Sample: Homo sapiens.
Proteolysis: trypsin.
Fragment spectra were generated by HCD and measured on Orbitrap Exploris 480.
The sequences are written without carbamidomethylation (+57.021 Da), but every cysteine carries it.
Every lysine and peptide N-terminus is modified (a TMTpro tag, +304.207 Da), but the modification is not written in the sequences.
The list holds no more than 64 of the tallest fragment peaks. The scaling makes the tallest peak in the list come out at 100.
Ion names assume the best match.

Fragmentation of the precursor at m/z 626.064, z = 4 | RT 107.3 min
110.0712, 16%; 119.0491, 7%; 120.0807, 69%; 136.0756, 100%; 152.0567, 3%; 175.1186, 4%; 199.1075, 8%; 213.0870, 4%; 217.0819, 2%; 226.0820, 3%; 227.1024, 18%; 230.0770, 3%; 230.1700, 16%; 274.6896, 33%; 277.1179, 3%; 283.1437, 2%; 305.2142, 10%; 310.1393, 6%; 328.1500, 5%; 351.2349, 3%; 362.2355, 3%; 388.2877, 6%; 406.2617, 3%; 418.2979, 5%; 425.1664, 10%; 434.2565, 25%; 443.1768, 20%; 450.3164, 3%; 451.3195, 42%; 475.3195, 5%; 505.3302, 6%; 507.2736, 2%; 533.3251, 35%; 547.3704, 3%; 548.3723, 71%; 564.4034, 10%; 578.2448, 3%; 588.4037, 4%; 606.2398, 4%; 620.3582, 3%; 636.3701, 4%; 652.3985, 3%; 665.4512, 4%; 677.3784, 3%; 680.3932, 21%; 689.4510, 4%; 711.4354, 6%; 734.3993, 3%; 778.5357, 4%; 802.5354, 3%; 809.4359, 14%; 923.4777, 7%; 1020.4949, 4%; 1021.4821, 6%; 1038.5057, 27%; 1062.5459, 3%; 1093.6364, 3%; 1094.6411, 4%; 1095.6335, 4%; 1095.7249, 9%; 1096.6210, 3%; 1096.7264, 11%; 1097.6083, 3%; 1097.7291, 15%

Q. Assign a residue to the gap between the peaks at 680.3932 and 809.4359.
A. The two peaks differ by 129.0427; this matches glutamate (E), residue mass 129.0426.

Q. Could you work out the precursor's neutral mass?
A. 2500.227 Da; that is (m/z − 1.00728) times 4.

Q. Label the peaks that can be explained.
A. imm F at 120.0807, imm Y at 136.0756, internal PE-CO at 199.1075, internal DP at 213.0870, internal TD at 217.0819, internal PE at 227.1024, internal ND at 230.0770, y2(2+) at 274.6896, internal FE at 277.1179, intact tag at 305.2142, internal PET-H2O at 310.1393, internal PET at 328.1500, a1 at 406.2617, b1 at 434.2565, internal DPET at 443.1768, y1 at 451.3195, a2 at 505.3302, b2 at 533.3251, y2 at 548.3723, internal PETDY at 606.2398, a3 at 652.3985, b3 at 680.3932, y3 at 711.4354, b4 at 809.4359, b5 at 923.4777, b6-H2O at 1020.4949, b6-NH3 at 1021.4821, b6 at 1038.5057

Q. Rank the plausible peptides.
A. {"EVFENDPETDYFYPK": 0.99}

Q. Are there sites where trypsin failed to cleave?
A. The peptide contains none.

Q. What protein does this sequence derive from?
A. Vitamin K-dependent protein S (PROS1, P07225), residues 70 to 84.